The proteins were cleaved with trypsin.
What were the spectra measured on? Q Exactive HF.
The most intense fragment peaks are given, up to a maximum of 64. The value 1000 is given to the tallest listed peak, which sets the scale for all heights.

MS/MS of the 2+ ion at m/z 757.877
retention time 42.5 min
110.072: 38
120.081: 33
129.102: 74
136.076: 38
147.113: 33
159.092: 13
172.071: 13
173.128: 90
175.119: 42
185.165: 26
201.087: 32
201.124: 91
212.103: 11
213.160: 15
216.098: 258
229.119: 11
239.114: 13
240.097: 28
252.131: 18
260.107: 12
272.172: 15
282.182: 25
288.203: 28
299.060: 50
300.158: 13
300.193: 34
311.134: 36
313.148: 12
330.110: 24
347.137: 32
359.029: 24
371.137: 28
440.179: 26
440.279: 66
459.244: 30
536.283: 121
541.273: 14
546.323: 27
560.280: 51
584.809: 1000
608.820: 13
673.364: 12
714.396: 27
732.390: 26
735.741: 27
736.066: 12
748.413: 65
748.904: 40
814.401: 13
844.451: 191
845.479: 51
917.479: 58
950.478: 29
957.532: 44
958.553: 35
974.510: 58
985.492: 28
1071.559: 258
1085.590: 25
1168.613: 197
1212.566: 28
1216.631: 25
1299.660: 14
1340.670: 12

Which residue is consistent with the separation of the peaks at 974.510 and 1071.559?
The gap equals 97.049 and corresponds to proline (P), which has a residue mass of 97.053.

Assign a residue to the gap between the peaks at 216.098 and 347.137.
Gap of 131.039 observed, consistent with residue mass 131.040 for methionine (M).

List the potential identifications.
{"TNMPPGPFISSNPR": "confident, 99%"}

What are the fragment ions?
584.809 -> y11²⁺; 1071.559 -> y10; 216.098 -> b2; 1168.613 -> y11; 536.283 -> y10²⁺; 201.124 -> internal IS; 173.128 -> internal IS-CO; 917.479 -> y8; 974.510 -> y9; 560.280 -> y5; 175.119 -> y1; 120.081 -> imm(F); 347.137 -> b3; 459.244 -> y8²⁺; 330.110 -> b3-NH3; 272.172 -> y2; 1299.660 -> y12; 673.364 -> y6; 212.103 -> internal NP
Likely also present: QQAEVILADGQLTK (2+, m/z 757.42): 147.113 -> y1; 546.323 -> y5; 732.390 -> y7; 845.479 -> y8; 958.553 -> y9